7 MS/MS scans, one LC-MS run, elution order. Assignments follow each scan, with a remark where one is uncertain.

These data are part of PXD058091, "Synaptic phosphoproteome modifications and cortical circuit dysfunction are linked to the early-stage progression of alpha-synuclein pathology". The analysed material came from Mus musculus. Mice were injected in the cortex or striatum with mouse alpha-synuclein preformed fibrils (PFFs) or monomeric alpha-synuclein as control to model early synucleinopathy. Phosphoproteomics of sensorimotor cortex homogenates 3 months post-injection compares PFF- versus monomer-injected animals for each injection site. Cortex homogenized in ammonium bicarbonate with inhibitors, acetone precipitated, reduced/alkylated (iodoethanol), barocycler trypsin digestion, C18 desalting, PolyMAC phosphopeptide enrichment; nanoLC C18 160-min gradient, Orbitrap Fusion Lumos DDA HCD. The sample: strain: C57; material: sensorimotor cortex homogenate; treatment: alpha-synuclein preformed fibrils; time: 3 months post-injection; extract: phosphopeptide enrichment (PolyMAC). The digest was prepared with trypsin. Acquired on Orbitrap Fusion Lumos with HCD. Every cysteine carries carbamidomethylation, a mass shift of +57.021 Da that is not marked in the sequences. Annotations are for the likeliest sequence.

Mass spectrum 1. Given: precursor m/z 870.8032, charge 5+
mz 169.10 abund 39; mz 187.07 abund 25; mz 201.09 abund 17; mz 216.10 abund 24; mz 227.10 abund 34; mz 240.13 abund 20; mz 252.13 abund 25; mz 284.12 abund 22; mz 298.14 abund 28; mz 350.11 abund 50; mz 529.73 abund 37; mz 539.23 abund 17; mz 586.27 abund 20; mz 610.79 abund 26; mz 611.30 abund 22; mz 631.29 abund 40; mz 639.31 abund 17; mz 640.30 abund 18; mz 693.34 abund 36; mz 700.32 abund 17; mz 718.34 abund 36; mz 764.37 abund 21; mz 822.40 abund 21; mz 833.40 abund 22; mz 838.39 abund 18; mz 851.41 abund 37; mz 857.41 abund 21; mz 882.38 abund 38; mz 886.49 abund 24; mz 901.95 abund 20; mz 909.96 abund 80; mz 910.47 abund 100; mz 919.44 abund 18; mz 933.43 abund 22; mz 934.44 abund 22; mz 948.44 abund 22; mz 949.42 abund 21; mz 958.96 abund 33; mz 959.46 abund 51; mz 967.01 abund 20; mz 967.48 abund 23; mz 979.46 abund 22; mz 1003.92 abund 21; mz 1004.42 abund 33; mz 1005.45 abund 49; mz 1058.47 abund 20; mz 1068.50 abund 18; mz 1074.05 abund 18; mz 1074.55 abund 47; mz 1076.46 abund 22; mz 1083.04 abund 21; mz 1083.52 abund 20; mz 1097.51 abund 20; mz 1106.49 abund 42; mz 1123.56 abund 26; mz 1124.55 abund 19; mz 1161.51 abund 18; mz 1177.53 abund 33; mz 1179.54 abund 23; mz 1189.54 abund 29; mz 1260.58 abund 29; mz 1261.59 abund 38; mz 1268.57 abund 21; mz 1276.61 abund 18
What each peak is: 284.12 (int. GPE), 529.73 (b9-H2O++), 586.27 (b10-H2O++), 631.29 (b5), 700.32 (b6-H2O), 718.34 (b6), 857.41 (y22+++), 886.49 (y8), 909.96 (y16-H3PO4++), 910.47 (y16-H3PO4++ iso1), 958.96 (y16++), 959.46 (y16++ iso1), 1003.92 (b18++), 1004.42 (b18++ iso1), 1058.47 (b9-H2O), 1074.05 (y19-H3PO4++), 1076.46 (b9), 1189.54 (b10), 1260.58 (b11), 1261.59 (y11-NH3), 1276.61 (y22-H2O++)
Sequence: [Gln->pyro-Glu]-QRPHESPCTLACDTSGPEVSQIPCRPQPQS[Phospho]PLGSQEKK
Conf.: medium
Other candidates: [Gln->pyro-Glu]-QRPHESPCTLACDTSGPEVSQIPCRPQPQSPLGS[Phospho]QEKK [very low]

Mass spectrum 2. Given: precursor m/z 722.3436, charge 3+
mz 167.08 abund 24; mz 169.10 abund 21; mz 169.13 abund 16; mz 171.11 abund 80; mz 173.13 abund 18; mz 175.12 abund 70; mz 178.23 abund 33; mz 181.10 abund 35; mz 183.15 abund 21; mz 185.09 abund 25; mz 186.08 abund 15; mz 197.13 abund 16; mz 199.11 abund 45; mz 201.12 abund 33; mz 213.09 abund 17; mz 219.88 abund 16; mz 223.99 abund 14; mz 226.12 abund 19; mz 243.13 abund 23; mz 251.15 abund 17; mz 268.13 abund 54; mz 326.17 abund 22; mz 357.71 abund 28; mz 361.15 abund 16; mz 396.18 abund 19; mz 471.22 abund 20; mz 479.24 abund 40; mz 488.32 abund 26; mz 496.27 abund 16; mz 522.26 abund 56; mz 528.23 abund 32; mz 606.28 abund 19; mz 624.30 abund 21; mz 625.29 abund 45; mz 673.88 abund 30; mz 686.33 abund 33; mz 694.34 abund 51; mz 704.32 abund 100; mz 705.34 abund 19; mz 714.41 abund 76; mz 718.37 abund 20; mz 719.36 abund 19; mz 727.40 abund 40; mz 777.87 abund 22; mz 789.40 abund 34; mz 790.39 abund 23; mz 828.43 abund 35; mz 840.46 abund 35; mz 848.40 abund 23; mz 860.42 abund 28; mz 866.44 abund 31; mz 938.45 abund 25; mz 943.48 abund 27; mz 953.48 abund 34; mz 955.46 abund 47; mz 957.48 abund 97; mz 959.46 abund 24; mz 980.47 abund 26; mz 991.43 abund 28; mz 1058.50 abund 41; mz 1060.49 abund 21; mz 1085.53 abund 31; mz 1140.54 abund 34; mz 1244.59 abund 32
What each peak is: 171.11 (b2), 175.12 (y1), 357.71 (y6++), 488.32 (y4), 496.27 (b5-H2O), 714.41 (y6), 840.46 (y8-H3PO4)
Sequence: AVLETPSTQGQDGS[Phospho]PESLIR
Conf.: fairly high
Other candidates: none

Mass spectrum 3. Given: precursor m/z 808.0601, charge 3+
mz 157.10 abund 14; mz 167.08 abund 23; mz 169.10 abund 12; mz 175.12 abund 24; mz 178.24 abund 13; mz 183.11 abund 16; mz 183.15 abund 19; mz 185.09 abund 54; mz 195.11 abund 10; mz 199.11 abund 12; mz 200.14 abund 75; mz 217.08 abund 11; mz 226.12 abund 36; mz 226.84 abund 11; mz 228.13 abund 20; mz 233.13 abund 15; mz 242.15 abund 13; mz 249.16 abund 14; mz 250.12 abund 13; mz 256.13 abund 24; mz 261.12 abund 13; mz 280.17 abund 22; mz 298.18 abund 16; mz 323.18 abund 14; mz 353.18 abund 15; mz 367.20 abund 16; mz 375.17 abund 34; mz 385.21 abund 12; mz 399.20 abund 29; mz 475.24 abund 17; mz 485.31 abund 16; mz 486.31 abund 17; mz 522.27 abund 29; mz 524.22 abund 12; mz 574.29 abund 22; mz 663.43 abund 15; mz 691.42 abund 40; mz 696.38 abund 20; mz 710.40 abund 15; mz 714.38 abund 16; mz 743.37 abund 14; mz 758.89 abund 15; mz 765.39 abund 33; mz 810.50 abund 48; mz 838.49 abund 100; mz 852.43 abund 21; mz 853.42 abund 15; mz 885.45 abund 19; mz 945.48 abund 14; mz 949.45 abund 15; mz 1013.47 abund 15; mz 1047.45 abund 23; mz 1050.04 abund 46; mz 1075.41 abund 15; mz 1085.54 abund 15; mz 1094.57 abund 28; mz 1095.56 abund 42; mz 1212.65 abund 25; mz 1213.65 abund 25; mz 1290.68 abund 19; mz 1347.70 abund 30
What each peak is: 226.12 (int. PAG), 242.15 (int. AGL), 280.17 (int. PTV-H2O), 298.18 (int. PTV), 375.17 (int. PYN), 399.20 (y3), 475.24 (y9-H3PO4++), 524.22 (y9++), 663.43 (a7), 691.42 (b7), 765.39 (y7-H3PO4), 810.50 (a8), 838.49 (b8), 1047.45 (y9), 1212.65 (b11), 1213.65 (b11 iso1)
Sequence: RPVPAGLFPYNYPSS[Phospho]PTVHDK
Conf.: medium
Other candidates: RPVPAGLFPYNYPSSPT[Phospho]VHDK [very low]; RPVPAGLFPYNYPS[Phospho]SPTVHDK [very low]

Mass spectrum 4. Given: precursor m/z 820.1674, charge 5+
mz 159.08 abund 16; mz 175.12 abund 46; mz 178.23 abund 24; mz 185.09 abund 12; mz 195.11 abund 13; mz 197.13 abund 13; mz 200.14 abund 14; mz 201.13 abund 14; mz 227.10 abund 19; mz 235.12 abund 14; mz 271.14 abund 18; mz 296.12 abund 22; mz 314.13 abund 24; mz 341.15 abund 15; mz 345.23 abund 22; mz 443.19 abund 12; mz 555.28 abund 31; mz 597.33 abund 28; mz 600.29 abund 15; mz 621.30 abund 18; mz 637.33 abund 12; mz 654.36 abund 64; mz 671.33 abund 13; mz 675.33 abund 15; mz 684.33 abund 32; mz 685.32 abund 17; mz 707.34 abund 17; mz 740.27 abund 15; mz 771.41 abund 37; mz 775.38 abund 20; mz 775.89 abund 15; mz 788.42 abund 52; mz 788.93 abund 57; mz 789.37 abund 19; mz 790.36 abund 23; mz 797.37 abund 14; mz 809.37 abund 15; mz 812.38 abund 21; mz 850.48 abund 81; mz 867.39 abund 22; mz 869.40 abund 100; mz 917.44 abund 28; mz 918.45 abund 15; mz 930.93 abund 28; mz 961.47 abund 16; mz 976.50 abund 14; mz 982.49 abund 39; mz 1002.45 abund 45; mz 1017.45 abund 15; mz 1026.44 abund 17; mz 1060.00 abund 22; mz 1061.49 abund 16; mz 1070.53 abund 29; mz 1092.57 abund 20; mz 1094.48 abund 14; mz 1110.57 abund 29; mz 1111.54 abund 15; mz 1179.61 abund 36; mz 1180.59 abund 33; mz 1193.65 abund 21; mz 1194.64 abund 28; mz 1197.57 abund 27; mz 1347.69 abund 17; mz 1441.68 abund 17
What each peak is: 159.08 (b2), 175.12 (y1), 555.28 (y4), 684.33 (y5), 789.37 (b14++), 812.38 (y6), 869.40 (y7), 930.93 (b16++), 982.49 (y8), 1002.45 (b9), 1197.57 (y10)
Sequence: SASQDRLEDVTTHHPWPCS[Phospho]TSQDALSQLGQEGWHR
Conf.: very low
Other candidates: SASQDRLEDVTTHHPWPCSTS[Phospho]QDALSQLGQEGWHR [very low]; SASQDRLEDVTTHHPWPCST[Phospho]SQDALSQLGQEGWHR [very low]

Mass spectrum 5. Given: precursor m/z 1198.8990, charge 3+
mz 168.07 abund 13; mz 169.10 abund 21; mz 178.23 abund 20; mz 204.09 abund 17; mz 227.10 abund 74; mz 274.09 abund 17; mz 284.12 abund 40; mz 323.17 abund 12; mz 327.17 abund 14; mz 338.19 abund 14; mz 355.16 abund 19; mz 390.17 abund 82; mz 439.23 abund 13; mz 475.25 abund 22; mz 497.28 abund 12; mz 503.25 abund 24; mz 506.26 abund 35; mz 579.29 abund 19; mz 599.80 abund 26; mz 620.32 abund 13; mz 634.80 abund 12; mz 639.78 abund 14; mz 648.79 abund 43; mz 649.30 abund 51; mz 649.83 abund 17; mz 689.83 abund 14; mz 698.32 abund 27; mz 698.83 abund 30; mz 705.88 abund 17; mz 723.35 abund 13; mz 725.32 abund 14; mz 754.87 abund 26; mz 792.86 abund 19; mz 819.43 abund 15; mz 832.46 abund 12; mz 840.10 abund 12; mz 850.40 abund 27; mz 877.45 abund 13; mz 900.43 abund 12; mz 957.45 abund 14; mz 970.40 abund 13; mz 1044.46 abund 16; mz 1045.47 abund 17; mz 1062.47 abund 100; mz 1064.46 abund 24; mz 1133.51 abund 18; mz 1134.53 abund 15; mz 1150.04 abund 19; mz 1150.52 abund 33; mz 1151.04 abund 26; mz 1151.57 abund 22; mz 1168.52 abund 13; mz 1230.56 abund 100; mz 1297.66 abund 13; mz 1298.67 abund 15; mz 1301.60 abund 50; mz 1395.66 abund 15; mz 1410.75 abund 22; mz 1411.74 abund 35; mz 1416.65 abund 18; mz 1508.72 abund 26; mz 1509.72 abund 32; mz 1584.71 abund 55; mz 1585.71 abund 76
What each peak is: 169.10 (int. PA), 227.10 (int. PE), 284.12 (int. PAD), 338.19 (b3), 355.16 (int. PADA), 390.17 (int. PEY), 439.23 (b4), 503.25 (int. LPEY), 506.26 (y5), 579.29 (b6-H3PO4), 599.80 (b12-H3PO4++), 639.78 (b12-H2O++), 648.79 (b12++), 698.32 (b13++), 698.83 (b13++ iso1), 705.88 (b14-H3PO4++), 754.87 (b14++), 792.86 (y16++), 850.40 (y8), 900.43 (b9-H3PO4), 957.45 (b10-H3PO4), 1044.46 (y10-H2O), 1045.47 (y10-H2O iso1), 1062.47 (y10), 1133.51 (y11), 1150.04 (y22++), 1150.52 (b11-H2O), 1168.52 (b11), 1230.56 (y12), 1297.66 (b13-H3PO4), 1298.67 (b13-H3PO4 iso1), 1301.60 (y13), 1395.66 (b13), 1410.75 (b14-H3PO4), 1411.74 (b14-H3PO4 iso1), 1416.65 (y14), 1508.72 (b14), 1509.72 (b14 iso1), 1584.71 (y16), 1585.71 (y16 iso1)
Sequence: SLHTAS[Phospho]PSHGIQVLPEYLPADAPAPDQTDSSGQK
Conf.: fairly high
Other candidates: none

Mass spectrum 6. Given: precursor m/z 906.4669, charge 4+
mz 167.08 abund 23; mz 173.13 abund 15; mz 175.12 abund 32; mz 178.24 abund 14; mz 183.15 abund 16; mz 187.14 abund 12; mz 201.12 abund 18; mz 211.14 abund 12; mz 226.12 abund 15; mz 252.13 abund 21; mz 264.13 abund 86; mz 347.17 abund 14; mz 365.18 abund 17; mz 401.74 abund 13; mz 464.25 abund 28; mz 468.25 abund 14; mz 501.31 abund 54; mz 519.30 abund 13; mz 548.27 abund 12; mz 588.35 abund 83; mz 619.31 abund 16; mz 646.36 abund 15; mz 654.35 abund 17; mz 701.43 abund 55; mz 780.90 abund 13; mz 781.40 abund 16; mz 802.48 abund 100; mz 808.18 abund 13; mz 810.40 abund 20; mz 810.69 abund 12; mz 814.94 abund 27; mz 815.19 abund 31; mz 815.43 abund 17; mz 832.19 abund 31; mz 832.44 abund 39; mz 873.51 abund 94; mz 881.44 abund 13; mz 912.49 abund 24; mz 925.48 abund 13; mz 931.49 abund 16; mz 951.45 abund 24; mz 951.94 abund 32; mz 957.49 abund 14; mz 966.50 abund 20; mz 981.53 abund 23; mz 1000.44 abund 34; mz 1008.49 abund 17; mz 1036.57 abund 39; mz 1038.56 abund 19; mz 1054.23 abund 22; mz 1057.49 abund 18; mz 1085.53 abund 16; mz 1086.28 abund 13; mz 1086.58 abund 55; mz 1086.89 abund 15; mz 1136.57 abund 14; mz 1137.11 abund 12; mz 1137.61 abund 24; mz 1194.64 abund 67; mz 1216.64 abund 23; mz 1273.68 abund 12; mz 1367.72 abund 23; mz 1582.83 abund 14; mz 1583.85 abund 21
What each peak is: 173.13 (a2), 175.12 (y1), 183.15 (int. PI-CO), 201.12 (b2), 211.14 (int. PI), 401.74 (y7++), 464.25 (b5-H3PO4), 501.31 (y4), 588.35 (y5), 654.35 (y18+++), 701.43 (y6), 802.48 (y7), 873.51 (y8), 912.49 (y17++), 1036.57 (y9), 1137.61 (y10), 1194.64 (y11), 1216.64 (y23++), 1582.83 (y15)
Sequence: VTS[Phospho]PPTVQSTISSSPIHQLSSTIGTYATLSPTKR
Conf.: low
Other candidates: VTSPPTVQS[Phospho]TISSSPIHQLSSTIGTYATLSPTKR [very low]; VTSPPT[Phospho]VQSTISSSPIHQLSSTIGTYATLSPTKR [very low]

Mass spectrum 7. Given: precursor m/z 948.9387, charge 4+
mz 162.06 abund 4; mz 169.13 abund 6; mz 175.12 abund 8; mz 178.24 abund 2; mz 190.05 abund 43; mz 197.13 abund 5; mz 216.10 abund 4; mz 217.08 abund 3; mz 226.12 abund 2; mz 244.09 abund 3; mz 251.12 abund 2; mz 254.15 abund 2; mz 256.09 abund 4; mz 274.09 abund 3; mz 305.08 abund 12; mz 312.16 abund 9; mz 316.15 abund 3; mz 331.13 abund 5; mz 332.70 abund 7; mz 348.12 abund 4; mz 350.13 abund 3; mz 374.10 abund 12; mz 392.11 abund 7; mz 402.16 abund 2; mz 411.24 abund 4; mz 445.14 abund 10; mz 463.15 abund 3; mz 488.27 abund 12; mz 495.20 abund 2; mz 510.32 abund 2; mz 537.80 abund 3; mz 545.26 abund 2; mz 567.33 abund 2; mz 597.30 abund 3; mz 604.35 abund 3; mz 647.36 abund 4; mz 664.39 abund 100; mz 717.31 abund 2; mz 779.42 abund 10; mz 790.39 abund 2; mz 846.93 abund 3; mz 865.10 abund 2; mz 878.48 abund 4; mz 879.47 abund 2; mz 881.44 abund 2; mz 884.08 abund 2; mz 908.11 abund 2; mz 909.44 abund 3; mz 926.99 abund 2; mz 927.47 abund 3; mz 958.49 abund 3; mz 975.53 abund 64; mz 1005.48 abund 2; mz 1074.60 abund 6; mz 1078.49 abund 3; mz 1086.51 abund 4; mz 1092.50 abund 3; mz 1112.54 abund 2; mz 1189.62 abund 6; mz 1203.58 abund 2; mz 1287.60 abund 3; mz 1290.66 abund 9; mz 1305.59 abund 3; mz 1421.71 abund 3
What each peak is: 162.06 (a1), 169.13 (int. VP-CO), 175.12 (y1), 190.05 (b1), 197.13 (int. VP), 216.10 (int. SQ), 217.08 (int. TD), 244.09 (int. QD), 254.15 (int. PGV), 305.08 (b2), 312.16 (int. DVP), 316.15 (int. LSD), 331.13 (int. SQD), 332.70 (y6++), 350.13 (int. SDF), 374.10 (b3-H2O), 392.11 (b3), 402.16 (int. ASQD), 411.24 (y3), 445.14 (b4-H2O), 463.15 (b4), 488.27 (y9++), 510.32 (y4), 537.80 (y10++), 567.33 (y5), 647.36 (y6-NH3), 664.39 (y6), 779.42 (y7), 878.48 (y8), 975.53 (y9), 1074.60 (y10), 1189.62 (y11), 1290.66 (y12), 1421.71 (y13)
Sequence: [Acetyl]-M[Oxidation]DSASQDINLNS[Phospho]PNKGVLSDFMTDVPVDPGVVHR
Conf.: low
Other candidates: [Acetyl]-M[Oxidation]DSASQDINLNSPNKGVLS[Phospho]DFMTDVPVDPGVVHR [very low]; [Acetyl]-M[Oxidation]DSAS[Phospho]QDINLNSPNKGVLSDFMTDVPVDPGVVHR [very low]